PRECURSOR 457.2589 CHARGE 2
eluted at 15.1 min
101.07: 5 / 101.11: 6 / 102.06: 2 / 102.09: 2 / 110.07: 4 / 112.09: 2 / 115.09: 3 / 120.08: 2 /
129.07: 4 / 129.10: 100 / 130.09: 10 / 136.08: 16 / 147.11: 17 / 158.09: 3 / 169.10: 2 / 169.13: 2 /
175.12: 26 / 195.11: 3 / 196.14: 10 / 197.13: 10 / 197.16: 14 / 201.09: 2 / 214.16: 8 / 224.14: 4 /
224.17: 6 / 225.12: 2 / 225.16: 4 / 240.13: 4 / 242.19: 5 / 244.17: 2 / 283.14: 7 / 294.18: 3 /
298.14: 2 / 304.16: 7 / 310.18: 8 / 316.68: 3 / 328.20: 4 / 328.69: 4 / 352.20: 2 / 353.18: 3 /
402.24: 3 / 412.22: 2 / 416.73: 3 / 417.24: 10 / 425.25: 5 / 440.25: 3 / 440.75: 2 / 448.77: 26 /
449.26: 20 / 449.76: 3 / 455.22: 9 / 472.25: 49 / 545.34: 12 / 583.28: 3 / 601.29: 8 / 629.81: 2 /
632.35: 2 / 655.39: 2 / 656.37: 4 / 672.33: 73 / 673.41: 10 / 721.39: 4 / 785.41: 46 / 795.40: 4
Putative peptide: KLAEPAER
Match confidence: very high, 99%
Molecular formula: C39H68N12O13; Intensity explained: 41%; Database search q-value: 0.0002; From protein: La-related protein 4B (LARP4B, Q92615); Precursor neutral mass: 912.503 Da
Interpreted peaks: 101.11 is a1; 102.06 is Imm-E; 112.09 is Imm-R-NH3; 158.09 is y1-NH3; 169.10 is PA internal; 175.12 is y1; 201.09 is AE internal; 224.17 is b2-H2O; 225.16 is b2-NH3; 242.19 is b2; 298.14 is AEP internal; 304.16 is y2; 455.22 is y4-NH3; 472.25 is y4; 583.28 is y5-H2O; 601.29 is y5; 672.33 is y6; 721.39 is b7-H2O; 785.41 is y7

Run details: The sample comes from Homo sapiens. The sample: treatment: untreated. Cleaved with trypsin. The spectra come from Orbitrap Exploris 240, and fragmentation was by HCD.